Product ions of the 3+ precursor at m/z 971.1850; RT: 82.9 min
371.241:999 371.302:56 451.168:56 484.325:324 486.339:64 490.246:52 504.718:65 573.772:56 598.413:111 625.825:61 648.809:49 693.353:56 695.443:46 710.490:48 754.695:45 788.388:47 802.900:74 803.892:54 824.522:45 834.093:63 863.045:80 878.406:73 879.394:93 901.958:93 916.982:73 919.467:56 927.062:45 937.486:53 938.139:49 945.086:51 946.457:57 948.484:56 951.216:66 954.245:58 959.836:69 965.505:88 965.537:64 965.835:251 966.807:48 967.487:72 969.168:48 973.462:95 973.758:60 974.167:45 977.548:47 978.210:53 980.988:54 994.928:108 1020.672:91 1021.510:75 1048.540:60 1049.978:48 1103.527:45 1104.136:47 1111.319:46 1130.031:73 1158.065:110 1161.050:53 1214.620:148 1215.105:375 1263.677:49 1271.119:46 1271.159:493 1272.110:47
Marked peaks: y3 (371.241), y4 (484.325), y6 (710.490), y7 (824.522), b4 (490.246), b20^2 (1158.065), b21^2 (1214.620), b22^2 (1271.159), precursor-NH3^3 (965.505), precursor-NH3^3+i (965.835)
Peptide call: ARFDPNTGLLM(ox)ELENLEQNLLLPVR
Conf.: 90%
Runners-up: none
Modified residues: oxidation on M11
Elemental formula: C128H211N35O40S
Theoretical neutral mass: 2910.5273 Da
Precursor mass error: +2.0 ppm
Share of listed intensity explained: 41%
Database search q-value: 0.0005
Source protein: Lysosomal alpha-mannosidase (MAN2B1, Q29451)
Protein positions: 603-627
Precursor neutral mass: 2910.533 Da
Residues the ladder does not order: A1-D4, P5-Q18, P23-R25

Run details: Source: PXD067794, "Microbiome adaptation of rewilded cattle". The sample comes from Bos taurus. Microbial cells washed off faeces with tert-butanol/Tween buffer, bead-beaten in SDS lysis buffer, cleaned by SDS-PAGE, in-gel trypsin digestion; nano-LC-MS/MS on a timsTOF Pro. Sample conditions: material: feces; setting: rewilded free-ranging herd, forest and coastal foraging; extract: microbial cell protein, in-gel tryptic digest. The peptides come from proteins digested with trypsin. Measurements were performed with timsTOF Pro as the instrument.